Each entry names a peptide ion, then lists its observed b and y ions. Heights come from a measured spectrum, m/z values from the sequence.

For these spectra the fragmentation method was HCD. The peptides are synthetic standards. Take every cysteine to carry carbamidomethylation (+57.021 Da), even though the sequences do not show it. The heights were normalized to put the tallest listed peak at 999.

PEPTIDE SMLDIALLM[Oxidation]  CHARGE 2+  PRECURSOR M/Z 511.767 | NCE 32
(166.053 999) "y1+"
(219.080 251) "b2+"
(279.137 518) "y2+"
(332.164 50) "b3+"
(392.221 100) "y3+"
(447.191 152) "b4+"
(463.258 39) "y4+"
(560.275 32) "b5+"
(631.312 119) "b6+"
(744.396 34) "b7+"

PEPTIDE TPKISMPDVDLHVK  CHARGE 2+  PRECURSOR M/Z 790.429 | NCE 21
(147.113 66) "y1+"
(327.203 207) "b3+"
(440.287 295) "b4+"
(496.324 107) "y4+"
(658.359 291) "b6+"
(691.379 999) "y12++"
(717.376 294) "b13++"
(922.499 445) "y8+"
(1084.534 112) "b10+"
(1140.572 450) "y10+"
(1253.656 95) "y11+"

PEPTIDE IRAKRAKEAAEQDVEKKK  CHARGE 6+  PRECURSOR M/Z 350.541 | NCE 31
(147.113 642) "y1+"
(202.155 42) "y3++"
(211.143 77) "y5+++"
(266.676 105) "y4++"
(270.192 105) "b2+"
(275.208 876) "y2+"
(275.524 67) "b7+++"
(316.211 542) "y5++"
(318.538 402) "b8+++"
(341.230 48) "b3+"
(342.217 854) "b9+++"
(348.735 99) "b6++"
(365.896 892) "b10+++"
(373.724 600) "y6++"
(403.303 533) "y3+"
(408.911 393) "b11+++"
(412.783 482) "b7++"
(477.304 988) "b8++"
(512.822 999) "b9++"
(532.345 771) "y4+"
(548.341 612) "b10++"
(612.862 169) "b11++"
(631.414 98) "y5+"

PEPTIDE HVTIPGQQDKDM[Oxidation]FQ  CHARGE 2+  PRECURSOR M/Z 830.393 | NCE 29
(147.076 58) "y1+"
(237.135 999) "b2+"
(294.145 85) "y2+"
(338.182 401) "b3+"
(441.180 28) "y3+"
(451.266 433) "b4+"
(548.319 13) "b5+"
(556.207 8) "y4+"
(605.264 57) "y10++"
(605.341 8) "b6+"
(610.307 49) "b11++"
(661.806 14) "y11++"
(683.825 53) "b12++"
(684.302 93) "y5+"
(733.399 33) "b7+"
(757.359 56) "b13++"
(799.329 56) "y6+"
(861.458 23) "b8+"
(927.388 31) "y7+"
(976.485 27) "b9+"
(1055.446 10) "y8+"
(1104.580 22) "b10+"
(1112.468 49) "y9+"
(1209.521 852) "y10+"
(1219.607 24) "b11+"
(1322.604 64) "y11+"
(1366.642 14) "b12+"
(1423.652 223) "y12+"

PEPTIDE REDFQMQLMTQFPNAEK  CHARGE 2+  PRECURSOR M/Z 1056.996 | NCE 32
(147.113 96) "y1+"
(276.155 117) "y2+"
(286.151 16) "b2+"
(347.193 171) "y3+"
(401.178 277) "b3+"
(461.235 22) "y4+"
(524.748 57) "b8++"
(548.246 29) "b4+"
(558.288 999) "y5+"
(590.268 30) "b9++"
(640.792 31) "b10++"
(676.305 113) "b5+"
(704.821 17) "b11++"
(705.357 312) "y6+"
(778.355 52) "b12++"
(807.345 109) "b6+"
(833.415 67) "y7+"
(919.422 81) "b15++"
(934.463 146) "y8+"
(935.404 218) "b7+"
(1048.488 538) "b8+"
(1065.503 88) "y9+"
(1178.587 62) "y10+"
(1179.529 237) "b9+"
(1280.576 93) "b10+"
(1306.646 27) "y11+"
(1408.635 193) "b11+"
(1555.703 317) "b12+"
(1766.799 21) "b14+"

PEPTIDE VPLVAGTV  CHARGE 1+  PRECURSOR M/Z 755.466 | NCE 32
(118.086 7) "y1+"
(197.128 276) "b2+"
(219.134 32) "y2+"
(276.155 37) "y3+"
(310.213 999) "b3+"
(347.193 29) "y4+"
(409.281 417) "b4+"
(446.261 83) "y5+"
(480.318 258) "b5+"
(537.340 96) "b6+"
(559.345 7) "y6+"
(638.387 107) "b7+"
(656.398 157) "y7+"

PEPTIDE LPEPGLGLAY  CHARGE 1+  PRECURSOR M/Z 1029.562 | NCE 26
(211.144 16) "b2+"
(253.118 5) "y2+"
(340.187 20) "b3+"
(366.202 3) "y3+"
(423.224 6) "y4+"
(437.239 9) "b4+"
(494.261 57) "b5+"
(536.308 10) "y5+"
(593.329 7) "y6+"
(607.345 175) "b6+"
(664.366 117) "b7+"
(690.382 999) "y7+"
(777.451 298) "b8+"
(819.425 69) "y8+"
(848.488 306) "b9+"
(916.477 113) "y9+"

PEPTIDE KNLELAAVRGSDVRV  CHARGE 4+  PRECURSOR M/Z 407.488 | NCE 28
(118.086 30) "y1+"
(243.140 45) "b4++"
(243.145 45) "b2+"
(244.645 5) "y4++"
(274.187 61) "y2+"
(320.186 22) "y9+++"
(335.200 10) "b6++"
(343.865 39) "y10+++"
(356.229 101) "b3+"
(373.256 413) "y3+"
(381.560 5) "y11+++"
(394.722 55) "y7++"
(444.257 268) "y8++"
(479.775 999) "y9++"
(485.272 392) "b4+"
(488.283 10) "y4+"
(515.294 859) "y10++"
(571.836 194) "y11++"
(598.356 259) "b5+"
(632.336 15) "y6+"
(636.357 7) "y12++"
(669.393 31) "b6+"

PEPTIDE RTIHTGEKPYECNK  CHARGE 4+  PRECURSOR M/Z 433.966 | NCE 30
(147.113 166) "y1+"
(254.653 609) "b4++"
(261.156 161) "y2+"
(305.177 133) "b5++"
(371.240 999) "b3+"
(398.209 243) "b7++"
(405.676 316) "y6++"
(421.186 265) "y3+"
(508.299 379) "b4+"
(529.584 195) "b13+++"
(550.229 389) "y4+"
(562.756 185) "y9++"
(613.280 540) "y10++"
(713.292 290) "y5+"
(810.345 458) "y6+"

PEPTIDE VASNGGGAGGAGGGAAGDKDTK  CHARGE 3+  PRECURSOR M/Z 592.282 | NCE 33
(147.113 117) "y1+"
(248.160 914) "y2+"
(258.145 287) "b3+"
(363.187 112) "y3+"
(488.738 198) "y11++"
(491.282 139) "y4+"
(524.257 191) "y12++"
(552.768 203) "y13++"
(581.278 684) "y14++"
(616.797 212) "y15++"
(645.308 360) "y16++"
(663.331 236) "y6+"
(673.818 559) "y17++"
(702.329 999) "y18++"
(734.368 294) "y7+"
(759.351 636) "y19++"
(805.405 88) "y8+"
(862.427 135) "y9+"
(919.448 175) "y10+"
(976.469 548) "y11+"
(1047.506 78) "y12+"
(1104.528 149) "y13+"
(1161.549 332) "y14+"

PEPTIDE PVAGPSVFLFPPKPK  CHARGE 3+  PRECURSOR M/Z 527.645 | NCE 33
(147.113 29) "y1+"
(197.128 86) "b2+"
(244.166 149) "y2+"
(268.166 53) "b3+"
(283.687 192) "y5++"
(325.187 47) "b4+"
(357.221 57) "y6++"
(372.261 21) "y3+"
(422.240 12) "b5+"
(469.313 169) "y4+"
(509.272 94) "b6+"
(566.366 999) "y5+"
(580.347 42) "y10++"
(608.340 300) "b7+"
(657.384 16) "y12++"
(692.903 22) "y13++"
(713.434 321) "y6+"
(742.437 21) "y14++"
(755.409 268) "b8+"
(826.519 105) "y7+"
(868.493 100) "b9+"
(973.587 106) "y8+"
(1015.561 12) "b10+"